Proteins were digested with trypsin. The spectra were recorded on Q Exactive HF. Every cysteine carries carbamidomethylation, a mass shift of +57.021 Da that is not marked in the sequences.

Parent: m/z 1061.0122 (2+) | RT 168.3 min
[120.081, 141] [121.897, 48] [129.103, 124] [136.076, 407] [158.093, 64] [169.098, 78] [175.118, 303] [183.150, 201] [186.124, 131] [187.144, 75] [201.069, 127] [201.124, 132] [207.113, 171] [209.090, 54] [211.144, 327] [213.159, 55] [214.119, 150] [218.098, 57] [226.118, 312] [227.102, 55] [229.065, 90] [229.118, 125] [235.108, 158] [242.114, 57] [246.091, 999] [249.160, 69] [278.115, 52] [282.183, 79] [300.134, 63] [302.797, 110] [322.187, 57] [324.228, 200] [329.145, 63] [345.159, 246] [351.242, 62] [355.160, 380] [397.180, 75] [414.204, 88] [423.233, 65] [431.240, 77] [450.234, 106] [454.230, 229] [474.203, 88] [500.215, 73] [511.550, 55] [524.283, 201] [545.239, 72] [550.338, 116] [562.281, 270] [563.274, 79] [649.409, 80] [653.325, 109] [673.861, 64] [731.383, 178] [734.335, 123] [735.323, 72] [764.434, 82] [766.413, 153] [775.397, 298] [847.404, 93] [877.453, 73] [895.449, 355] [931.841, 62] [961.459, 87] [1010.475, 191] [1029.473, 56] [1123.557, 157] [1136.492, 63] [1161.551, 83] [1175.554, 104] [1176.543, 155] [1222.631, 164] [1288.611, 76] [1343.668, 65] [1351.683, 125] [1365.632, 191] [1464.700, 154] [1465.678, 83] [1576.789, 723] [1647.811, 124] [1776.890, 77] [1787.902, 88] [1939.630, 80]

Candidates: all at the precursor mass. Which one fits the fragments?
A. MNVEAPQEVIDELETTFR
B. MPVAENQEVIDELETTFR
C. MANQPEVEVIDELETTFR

A; MNVEAPQEVIDELETTFR. Looking at matched b and y ions, we get 19 for A, 12 for B and 12 for C.

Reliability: very strong
Labelled peaks:
ion	m/z
y1 +R	175.12
y2 +F	322.19
y3 +T	423.23
y4 +T	524.28
y5 +E	653.33
y6 +L	766.41
y7 +E	895.45
y8 +D	1010.48
y9 +I	1123.56
y9 2+	562.28
y10 +V	1222.63
y11 +E	1351.68
y13 +PQ	1576.79
y14 +A	1647.81
y15 +E	1776.89
b2 +MN	246.09
b3 +V	345.16
b4 +E	474.20
b5 +A	545.24
y1-NH3	158.09
y7-H2O	877.45
b2-NH3	229.07
a2	218.10
int(AP)	169.10
int(NV-CO)	186.12
int(VE-CO)	201.12
int(VI)	213.16
int(NV)	214.12
int(PQ)	226.12
int(VE)	229.12
int(PQE)	355.16
int(PQEV)	454.23
imm. F	120.08